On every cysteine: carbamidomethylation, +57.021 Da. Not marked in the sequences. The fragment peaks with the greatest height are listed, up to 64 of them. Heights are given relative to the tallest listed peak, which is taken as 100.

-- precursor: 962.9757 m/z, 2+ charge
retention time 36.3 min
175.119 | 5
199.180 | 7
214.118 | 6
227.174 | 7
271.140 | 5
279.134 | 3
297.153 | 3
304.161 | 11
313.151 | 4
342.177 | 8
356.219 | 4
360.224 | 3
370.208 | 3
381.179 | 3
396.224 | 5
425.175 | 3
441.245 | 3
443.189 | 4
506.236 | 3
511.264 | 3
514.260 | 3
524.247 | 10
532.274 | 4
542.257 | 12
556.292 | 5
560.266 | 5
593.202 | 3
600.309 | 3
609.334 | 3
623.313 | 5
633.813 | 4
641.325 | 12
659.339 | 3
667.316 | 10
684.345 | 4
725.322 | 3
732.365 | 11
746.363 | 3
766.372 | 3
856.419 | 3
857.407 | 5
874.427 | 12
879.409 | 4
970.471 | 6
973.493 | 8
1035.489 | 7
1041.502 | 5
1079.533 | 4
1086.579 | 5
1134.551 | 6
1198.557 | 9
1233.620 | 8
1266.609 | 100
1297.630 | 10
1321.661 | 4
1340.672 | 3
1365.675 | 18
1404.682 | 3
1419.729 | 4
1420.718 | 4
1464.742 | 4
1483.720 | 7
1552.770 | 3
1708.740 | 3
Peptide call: AGTSGSVVPQAGFVTFDER
Est. probability: 0.99
Elemental formula: C84H129N23O29; Monoisotopic mass: 1923.9327 Da; Mass error: +2.2 ppm; Intensity explained: 46%; Bond coverage: 8 of 18; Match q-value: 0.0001; Precursor neutral mass: 1923.937 Da
Fragment ions: 175.12: y1; 304.16: y2; 766.37: y6; 970.47: y8; 1041.50: y9; 1266.61: y11; 633.81: y11 2+; 1365.68: y12; 1464.74: y13; 560.27: b7; 659.34: b8; 443.19: b6-H2O; 542.26: b7-H2O; 641.33: b8-H2O; 532.27: a7; 297.15: internal PQA; 396.22: internal VPQA; 600.31: internal PQAGFV

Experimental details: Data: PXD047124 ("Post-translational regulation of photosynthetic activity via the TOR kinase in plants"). organism=Nicotiana benthamiana. Sample conditions: material: leaf; treatment: biotin labelling; time: 2 h; extract: streptavidin enrichment of biotinylated proteins. Enzymatic digestion was performed using trypsin. MS/MS on Q Exactive, fragmentation by HCD.